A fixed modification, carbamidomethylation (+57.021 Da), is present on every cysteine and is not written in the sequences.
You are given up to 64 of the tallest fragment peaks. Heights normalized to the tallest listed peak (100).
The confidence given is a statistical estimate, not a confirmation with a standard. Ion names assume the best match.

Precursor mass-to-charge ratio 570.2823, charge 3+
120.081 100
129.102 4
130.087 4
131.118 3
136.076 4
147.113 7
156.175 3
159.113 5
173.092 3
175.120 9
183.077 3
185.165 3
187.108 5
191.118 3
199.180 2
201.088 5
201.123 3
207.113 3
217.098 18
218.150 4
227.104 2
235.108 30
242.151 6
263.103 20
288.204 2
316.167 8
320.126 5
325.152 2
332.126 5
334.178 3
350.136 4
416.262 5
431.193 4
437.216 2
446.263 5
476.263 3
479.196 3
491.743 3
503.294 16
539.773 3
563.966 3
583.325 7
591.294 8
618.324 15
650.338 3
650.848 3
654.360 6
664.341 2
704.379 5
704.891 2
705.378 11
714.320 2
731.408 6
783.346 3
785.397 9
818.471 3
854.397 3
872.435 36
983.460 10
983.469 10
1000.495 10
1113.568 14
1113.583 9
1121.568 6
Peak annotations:
* 120.081 = imm(F)
* 129.102 = y1-H2O
* 130.087 = y1-NH3
* 147.113 = y1
* 159.113 = int SV-CO
* 187.108 = int SV
* 201.123 = y2-NH3
* 218.150 = y2
* 235.108 = a2
* 242.151 = int LQ
* 263.103 = b2
* 316.167 = int FSV-H2O
* 332.126 = int DFS-H2O
* 334.178 = int FSV
* 350.136 = int DFS
* 437.216 = int AHDL
* 446.263 = y4
* 479.196 = b4-H2O
* 491.743 = y9-H2O++
* 583.325 = y5
* 650.338 = y12++
* 654.360 = y6
* 785.397 = y7
* 872.435 = y8
* 983.460 = y9-NH3
* 1000.495 = y9
* 1113.568 = y10
Suggested sequence: FDFSVLQSMAHDLAK, probability 0.99
Mods: none
Formula: C77H117N19O23S
Intensity explained: 62%
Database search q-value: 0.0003
Source protein: Glucans biosynthesis protein D (mdoD, A0A330GHN1)
Location: 45-59
Stretches of unproven order: F1-D2, S4-V5, D12-L13

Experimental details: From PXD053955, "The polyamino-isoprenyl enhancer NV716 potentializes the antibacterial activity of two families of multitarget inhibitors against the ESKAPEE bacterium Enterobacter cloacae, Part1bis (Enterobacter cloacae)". Sample from Enterobacter cloacae. Recorded for this sample: strain: ATCC 23355; material: cell lysate; extract: streptavidin enrichment of click-labelled proteins. The protease here was trypsin. Run on Q Exactive Plus. Peaks come from MaxQuant's processed lists, in which most multiply charged fragments are given as 1+.